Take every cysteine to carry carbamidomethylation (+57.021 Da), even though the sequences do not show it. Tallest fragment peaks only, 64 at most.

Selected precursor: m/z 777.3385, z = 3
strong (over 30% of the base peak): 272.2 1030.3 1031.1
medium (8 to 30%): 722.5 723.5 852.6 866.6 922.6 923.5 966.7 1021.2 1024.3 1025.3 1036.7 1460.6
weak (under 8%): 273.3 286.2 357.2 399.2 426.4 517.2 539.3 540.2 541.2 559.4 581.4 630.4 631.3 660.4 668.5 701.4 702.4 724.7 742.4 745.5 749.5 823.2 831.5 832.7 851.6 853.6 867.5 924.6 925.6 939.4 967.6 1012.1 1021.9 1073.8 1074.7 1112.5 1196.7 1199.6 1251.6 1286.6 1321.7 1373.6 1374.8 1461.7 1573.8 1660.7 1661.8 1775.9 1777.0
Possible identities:
1. SPVDSLSSSSSSYDGSDREDPR (prob. 0.90)
PTMs: none | Chemical formula: C92H144N28O43 | Theoretical neutral mass: 2328.9942 Da | Precursor mass error: -0.2 ppm | Explained intensity: 38% | Cleavages seen: 5 of 21 | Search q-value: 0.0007 | Species: Homo sapiens | Precursor neutral mass: 2328.994 Da | Order taken from the database: S1-V3, S7-D20, P21-R22
Peak assignments: 272.2 = y2, 399.2 = b4, 581.4 = b6-H2O, 866.6 = y16 2+, 922.6 = y17 2+, 966.7 = y18 2+, 1021.2 = b20-H2O 2+, 1024.3 = y19 2+, 1030.3 = b20 2+

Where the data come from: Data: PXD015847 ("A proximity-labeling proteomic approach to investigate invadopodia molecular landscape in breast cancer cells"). The origin of the sample is Homo sapiens. BioID proximity biotinylation was used to map the in-cell neighbours of the invadopodia protein Tks5 in MDA-MB-231 breast cancer cells seeded on gelatin. Biotinylated proteins captured from cells expressing full-length Tks5-BirA*, PX-domain-deleted Tks5-BirA* (short form, not localized to invadopodia) or BirA* alone were compared by label-free quantification, with biological duplicates each injected three times. Conditions of this sample: strain: MDA-MB-231; material: cells; extract: avidin pulldown of biotinylated proteins. Digestion: trypsin. The experiment used LTQ Orbitrap Velos as its mass spectrometer. Fragment masses are of low resolution, good to about 0.5 m/z.